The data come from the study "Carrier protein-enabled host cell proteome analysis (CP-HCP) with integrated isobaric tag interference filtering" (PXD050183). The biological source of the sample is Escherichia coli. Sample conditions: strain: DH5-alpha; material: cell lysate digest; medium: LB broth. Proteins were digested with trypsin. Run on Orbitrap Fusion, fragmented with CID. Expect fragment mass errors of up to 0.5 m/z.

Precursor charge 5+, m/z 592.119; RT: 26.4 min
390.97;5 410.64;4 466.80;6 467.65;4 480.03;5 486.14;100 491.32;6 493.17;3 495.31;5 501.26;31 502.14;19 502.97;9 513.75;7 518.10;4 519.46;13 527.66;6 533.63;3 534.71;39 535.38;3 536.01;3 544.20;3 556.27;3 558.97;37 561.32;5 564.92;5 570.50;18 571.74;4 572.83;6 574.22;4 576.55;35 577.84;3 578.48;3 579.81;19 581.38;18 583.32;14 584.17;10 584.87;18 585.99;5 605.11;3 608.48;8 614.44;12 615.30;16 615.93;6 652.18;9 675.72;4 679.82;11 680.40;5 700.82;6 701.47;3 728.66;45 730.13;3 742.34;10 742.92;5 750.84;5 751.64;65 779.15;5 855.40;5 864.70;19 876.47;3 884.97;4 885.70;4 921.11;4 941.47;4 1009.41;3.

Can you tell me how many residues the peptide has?
Number of residues: 22.

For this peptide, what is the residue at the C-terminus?
Arginine, symbol R.

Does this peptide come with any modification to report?
Yes, list a TMT 6/10/11-plex tag on the N-terminus and a TMT 6/10/11-plex tag on K1.

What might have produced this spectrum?
[TMT6plex]-K[TMT6plex]HFESTPDTPEIIATIHGEGYR
Certainty: 99%

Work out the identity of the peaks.
486.14: y13(3+) | 751.64: b9(2+) | 728.66: y13(2+) | 558.97: y10(2+) | 501.26: b4(2+) | 864.70: b11(2+) | 581.38: y5 | 615.30: y11(2+) | 614.44: b12(3+) | 679.82: y12(2+) | 652.18: b13(3+) | 884.97: y16(2+)

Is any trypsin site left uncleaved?
The count is 1, after K1.

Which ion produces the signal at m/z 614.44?
The peak at m/z 614.44 comes from b12(3+), that is, the first 12 residues (KHFESTPDTPEI), charge 3+.

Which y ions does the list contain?
y5, y10, y11, y12, y13 and y16.

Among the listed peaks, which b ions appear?
b4, b9, b11, b12 and b13.